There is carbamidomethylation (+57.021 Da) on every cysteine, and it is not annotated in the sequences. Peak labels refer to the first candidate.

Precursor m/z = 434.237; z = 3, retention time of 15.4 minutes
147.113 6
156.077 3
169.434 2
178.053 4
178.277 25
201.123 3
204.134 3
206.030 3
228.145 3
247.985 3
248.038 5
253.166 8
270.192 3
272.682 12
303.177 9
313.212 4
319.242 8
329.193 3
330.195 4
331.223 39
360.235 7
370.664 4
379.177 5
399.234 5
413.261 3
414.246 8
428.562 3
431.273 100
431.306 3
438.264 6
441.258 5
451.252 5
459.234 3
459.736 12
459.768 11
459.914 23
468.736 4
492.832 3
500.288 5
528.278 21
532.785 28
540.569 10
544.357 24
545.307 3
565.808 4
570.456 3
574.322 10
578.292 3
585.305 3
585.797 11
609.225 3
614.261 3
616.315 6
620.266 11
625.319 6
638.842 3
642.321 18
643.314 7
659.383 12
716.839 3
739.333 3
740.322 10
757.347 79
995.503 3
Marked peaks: 147.113: y1+, 204.134: y2+, 360.235: y3+, 431.273: y4+, 544.357: y5+, 272.682: y5++, 659.383: y6+, 330.195: y6++, 270.192: b2+, 399.234: b3+, 528.278: b4+, 642.321: b5+, 757.347: b6+, 379.177: b6++, 413.261: y4-H2O+, 414.246: y4-NH3+, 585.305: y10-H2O++, 585.797: y10-NH3++, 253.166: b2-NH3+, 739.333: b6-H2O+, 740.322: b6-NH3+, 370.664: b6-NH3++, 428.562: precursor-NH3+++, 228.145: internal AR
Peptide: LREENDIARGK
Conf.: very high
Not ruled out: none in contention
Formula: C53H93N19O19
Monoisotopic mass: 1299.6895 Da
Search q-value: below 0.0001
Source protein: Centrosomal protein of 55 kDa (CEP55, Q53EZ4)
Position in protein: 307-317
Taxon: Homo sapiens
Observed mass: 1299.689 Da

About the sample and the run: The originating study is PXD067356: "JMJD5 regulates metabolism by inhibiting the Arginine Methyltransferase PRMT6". The study covers Homo sapiens and Mus musculus. Experimental condition: genotype: JMJD5 catalytically dead mutant. enzyme=trypsin. The fragmentation method was HCD, and the measurements were made on Orbitrap Fusion Lumos.